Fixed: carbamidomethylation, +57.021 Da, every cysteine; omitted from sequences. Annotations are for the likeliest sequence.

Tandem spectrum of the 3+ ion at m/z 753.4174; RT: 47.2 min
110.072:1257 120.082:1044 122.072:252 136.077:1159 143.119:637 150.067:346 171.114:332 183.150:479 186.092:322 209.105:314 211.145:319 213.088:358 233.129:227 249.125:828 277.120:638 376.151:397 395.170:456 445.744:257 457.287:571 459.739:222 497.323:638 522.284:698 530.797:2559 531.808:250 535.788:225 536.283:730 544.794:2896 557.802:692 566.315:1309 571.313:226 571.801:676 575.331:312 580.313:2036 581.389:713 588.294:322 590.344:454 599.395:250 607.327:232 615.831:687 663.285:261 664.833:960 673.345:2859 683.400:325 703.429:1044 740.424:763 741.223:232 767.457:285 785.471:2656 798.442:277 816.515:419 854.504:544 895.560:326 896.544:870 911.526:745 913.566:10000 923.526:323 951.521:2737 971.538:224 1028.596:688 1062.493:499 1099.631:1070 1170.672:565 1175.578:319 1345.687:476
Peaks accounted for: imm H at 110.072; a2 at 143.119; b2 at 171.114; internal PI-CO at 183.150; internal HA at 209.105; internal PI at 211.145; internal DP at 213.088; internal HAAD at 395.170; y7^2 at 457.287; b5 at 497.323; b10-H2O^2 at 535.788; b10-NH3^2 at 536.283; b10^2 at 544.794; b11-H2O^2 at 571.313; b11-NH3^2 at 571.801; b11^2 at 580.313; y4 at 590.344; b12^2 at 615.831; b13-NH3^2 at 664.833; b13^2 at 673.345; b6 at 683.400; y5 at 703.429; b7 at 740.424; internal PIITRW at 767.457; y6 at 816.515; y7-H2O at 895.560; y7-NH3 at 896.544; y7 at 913.566; a9 at 923.526; b9 at 951.521; y8 at 1028.596; y9 at 1099.631; y10 at 1170.672; b13 at 1345.687
Candidates:
  GLLGRWGPNHAADPIITRWK (0.99)
Chemical formula: C104H160N32O25; Precursor mass error: +3.2 ppm; Matched intensity: 66%; From protein: ADP-ribose pyrophosphatase, mitochondrial (NUDT9, Q9BW91); Position in protein: 160-179; Precursor neutral mass: 2257.230 Da; Residues the ladder does not order: G1-L2, L3-R5, P8-N9, T17-K20

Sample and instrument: The sample was prepared from Homo sapiens. Enzyme used for proteolysis: trypsin. The method of fragmentation was HCD.